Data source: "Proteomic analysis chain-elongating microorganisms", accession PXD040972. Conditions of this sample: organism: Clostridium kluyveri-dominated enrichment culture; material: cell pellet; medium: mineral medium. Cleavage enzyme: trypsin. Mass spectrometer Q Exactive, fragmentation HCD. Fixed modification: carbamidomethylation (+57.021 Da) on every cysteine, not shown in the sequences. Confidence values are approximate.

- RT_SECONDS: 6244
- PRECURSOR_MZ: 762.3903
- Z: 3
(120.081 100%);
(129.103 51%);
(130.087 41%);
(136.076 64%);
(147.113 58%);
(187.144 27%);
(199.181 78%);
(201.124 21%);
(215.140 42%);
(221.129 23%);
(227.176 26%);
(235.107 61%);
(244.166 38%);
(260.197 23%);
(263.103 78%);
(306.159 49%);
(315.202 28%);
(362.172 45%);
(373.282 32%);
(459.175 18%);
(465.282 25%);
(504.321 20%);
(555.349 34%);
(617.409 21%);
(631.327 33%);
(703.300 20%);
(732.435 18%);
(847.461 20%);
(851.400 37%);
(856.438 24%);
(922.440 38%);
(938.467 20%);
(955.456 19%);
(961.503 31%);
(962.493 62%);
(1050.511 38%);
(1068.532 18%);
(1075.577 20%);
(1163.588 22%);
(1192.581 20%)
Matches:
* KVNEGYYTLITFN(+0.98)ADPTLPK, 80%
* something unlisted, 20%
Observed mass: 2284.149 Da
Assignments: 120.081 [immonium F]; 129.103 [y1-H2O]; 130.087 [y1-NH3]; 136.076 [immonium Y]; 147.113 [y1]; 244.166 [y2]; 555.349 [y5]; 856.438 [y8]; 955.456 [b8]; 1050.511 [b9-H2O]; 1068.532 [b9]; 1163.588 [b10-H2O]